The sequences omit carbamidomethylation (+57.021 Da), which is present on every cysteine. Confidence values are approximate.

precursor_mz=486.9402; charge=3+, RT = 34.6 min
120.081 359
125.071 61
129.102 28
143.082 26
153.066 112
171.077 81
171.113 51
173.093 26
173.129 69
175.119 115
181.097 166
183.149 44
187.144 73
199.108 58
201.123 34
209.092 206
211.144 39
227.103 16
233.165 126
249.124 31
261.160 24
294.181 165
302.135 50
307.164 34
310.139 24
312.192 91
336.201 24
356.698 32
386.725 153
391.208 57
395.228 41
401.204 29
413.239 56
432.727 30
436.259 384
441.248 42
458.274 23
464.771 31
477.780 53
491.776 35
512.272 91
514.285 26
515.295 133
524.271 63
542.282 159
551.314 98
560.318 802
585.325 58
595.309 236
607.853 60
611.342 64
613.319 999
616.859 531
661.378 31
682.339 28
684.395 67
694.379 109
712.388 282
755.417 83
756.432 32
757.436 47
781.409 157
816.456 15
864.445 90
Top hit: EPLFTVTRPGVSR
Probability: 99%
Mods: none | Chemical formula: C65H107N19O19 | Theoretical neutral mass: 1457.7991 Da | Mass error: -0.2 ppm | Matched intensity: 48% | Cleavages seen: 7 of 12 | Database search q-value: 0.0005 | Protein: Uncharacterized WD repeat-containing protein slr1410 (slr1410, P73595) | Precursor neutral mass: 1457.799 Da | Order taken from the database: E1-P2, F4-T5, P9-S12
Ions assigned: 560.318 (y10^2), 616.859 (y11^2), 436.259 (y8^2), 120.081 (Imm-F), 209.092 (b2-18), 386.725 (y7^2), 515.295 (y5), 233.165 (internal LF-28), 175.119 (y1), 551.314 (y10-18^2), 312.192 (a3), 755.417 (y7-17), 173.129 (internal TV-28), 607.853 (y11-18^2), 199.108 (a2), 477.780 (y9-18^2), 183.149 (internal PL-28), 211.144 (internal PL), 201.123 (internal TV), 249.124 (internal FT), 336.201 (y6^2), 261.160 (internal LF), 458.274 (internal TVTR), 227.103 (b2)

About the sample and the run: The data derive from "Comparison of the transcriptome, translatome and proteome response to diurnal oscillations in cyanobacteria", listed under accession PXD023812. Species of origin: Synechocystis sp. PCC 6803 substr. GT-I. The study asks why oscillating transcription under day-night cycles does not translate into oscillating protein levels in cyanobacteria. Synechocystis sp. PCC 6803 was grown in a turbidostat photobioreactor under an artificial sinusoidal day-night light regime and sampled at five diurnal time points in duplicate. The runs are the shotgun proteomics layer of a transcriptome, translatome and proteome comparison. Conditions of this sample: strain: PCC 6803 substrain GT-I; material: cells; medium: BG-11; setting: turbidostat photobioreactor, artificial day-night light regime, 7% CO2. For digestion, trypsin was used. Acquisition details: instrument Q Exactive HF, fragmentation HCD.